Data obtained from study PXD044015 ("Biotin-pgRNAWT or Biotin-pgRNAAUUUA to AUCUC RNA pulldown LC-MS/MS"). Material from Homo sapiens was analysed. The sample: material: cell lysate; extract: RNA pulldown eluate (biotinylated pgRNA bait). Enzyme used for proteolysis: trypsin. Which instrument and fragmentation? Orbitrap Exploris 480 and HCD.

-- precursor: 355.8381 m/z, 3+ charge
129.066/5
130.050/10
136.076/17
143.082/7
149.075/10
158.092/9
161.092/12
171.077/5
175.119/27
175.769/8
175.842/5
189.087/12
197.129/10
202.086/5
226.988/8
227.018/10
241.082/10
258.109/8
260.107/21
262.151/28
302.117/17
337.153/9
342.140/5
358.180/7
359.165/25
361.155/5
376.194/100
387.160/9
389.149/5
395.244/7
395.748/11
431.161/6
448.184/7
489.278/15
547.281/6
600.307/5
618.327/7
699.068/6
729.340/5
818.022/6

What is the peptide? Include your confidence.
STMQELNSR
Estimated confidence: 0.99

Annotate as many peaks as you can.
175.119 [y_1], 262.151 [y_2], 376.194 [y_3], 489.278 [y_4], 618.327 [y_5], 189.087 [b_2], 448.184 [b_4], 158.092 [y_1-NH3], 358.180 [y_3-H2O], 359.165 [y_3-NH3], 600.307 [y_5-H2O], 171.077 [b_2-H2O], 302.117 [b_3-H2O], 431.161 [b_4-NH3], 161.092 [a_2], 258.109 [internal-QE], 260.107 [internal-MQ], 361.155 [internal-TMQ], 389.149 [internal-MQE]

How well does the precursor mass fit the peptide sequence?
By calculation the m/z is 355.8380, which means an error of +0.4 ppm.

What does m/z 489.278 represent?
m/z 489.278 is labelled y_4, which refers to the last 4 residues (LNSR), charge 1+.